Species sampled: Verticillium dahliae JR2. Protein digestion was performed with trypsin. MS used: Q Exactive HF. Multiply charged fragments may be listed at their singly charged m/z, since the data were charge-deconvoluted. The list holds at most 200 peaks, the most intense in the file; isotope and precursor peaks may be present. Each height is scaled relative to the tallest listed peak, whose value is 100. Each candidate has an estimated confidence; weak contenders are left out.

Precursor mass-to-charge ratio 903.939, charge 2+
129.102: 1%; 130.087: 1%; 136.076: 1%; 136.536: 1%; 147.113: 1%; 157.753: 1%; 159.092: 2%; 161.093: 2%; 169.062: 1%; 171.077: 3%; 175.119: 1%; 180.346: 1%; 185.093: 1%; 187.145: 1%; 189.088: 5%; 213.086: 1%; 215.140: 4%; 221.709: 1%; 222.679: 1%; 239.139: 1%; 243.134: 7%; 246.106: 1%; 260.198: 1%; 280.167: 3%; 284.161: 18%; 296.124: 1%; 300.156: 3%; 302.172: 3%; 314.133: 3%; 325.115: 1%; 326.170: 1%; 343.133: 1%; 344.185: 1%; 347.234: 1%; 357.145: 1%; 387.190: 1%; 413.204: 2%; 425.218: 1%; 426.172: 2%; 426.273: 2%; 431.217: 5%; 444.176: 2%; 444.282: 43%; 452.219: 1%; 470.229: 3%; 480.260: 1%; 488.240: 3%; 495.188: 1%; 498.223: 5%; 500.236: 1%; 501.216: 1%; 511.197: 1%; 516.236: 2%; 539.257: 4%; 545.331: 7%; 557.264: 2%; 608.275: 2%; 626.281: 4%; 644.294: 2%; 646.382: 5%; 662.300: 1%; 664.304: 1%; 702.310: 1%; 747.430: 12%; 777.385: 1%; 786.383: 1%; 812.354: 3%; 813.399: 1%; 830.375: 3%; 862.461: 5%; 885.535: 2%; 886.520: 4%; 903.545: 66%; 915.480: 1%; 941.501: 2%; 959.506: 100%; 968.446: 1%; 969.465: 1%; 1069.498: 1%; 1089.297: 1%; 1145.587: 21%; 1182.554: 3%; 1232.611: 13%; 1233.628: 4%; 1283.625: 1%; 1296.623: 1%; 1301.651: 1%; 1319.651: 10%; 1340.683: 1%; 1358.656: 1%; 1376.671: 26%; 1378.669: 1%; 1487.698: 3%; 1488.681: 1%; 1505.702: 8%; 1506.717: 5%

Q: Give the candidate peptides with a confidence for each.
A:
  STIEGSSWPDTTTPSIK, 0.99

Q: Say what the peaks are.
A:
- 129.102: y1-H2O
- 130.087: y1-NH3
- 147.113: y1
- 159.092: imm. W
- 161.093: a2
- 171.077: b2-H2O
- 185.093: PS internal
- 187.145: TI-CO internal
- 189.088: b2
- 213.086: PD internal
- 215.140: TI internal
- 243.134: IE internal
- 260.198: y2
- 284.161: b3-H2O
- 296.124: PDT-H2O internal
- 300.156: IEG internal
- 302.172: b3
- 314.133: PDT internal
- 326.170: TIE-H2O internal
- 344.185: TIE internal
- 347.234: y3
- 387.190: IEGS internal
- 413.204: b4-H2O
- 426.273: y4-H2O
- 431.217: b4
- 444.282: y4
- 470.229: b5-H2O
- 480.260: y9(2+)
- 488.240: b5
- 545.331: y5
- 557.264: b6-H2O
- 644.294: b7-H2O
- 646.382: y6
- 662.300: b7
- 747.430: y7
- 830.375: b8-H2O
- 862.461: y8
- 941.501: y9-H2O
- 959.506: y9
- 1145.587: y10
- 1232.611: y11
- 1301.651: y12-H2O
- 1319.651: y12
- 1358.656: y13-H2O
- 1376.671: y13
- 1487.698: y14-H2O
- 1488.681: y14-NH3
- 1505.702: y14
- 1506.717: y14 iso1

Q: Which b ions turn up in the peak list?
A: b2, b3, b4, b5 and b7.

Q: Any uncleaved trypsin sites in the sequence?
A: No missed sites.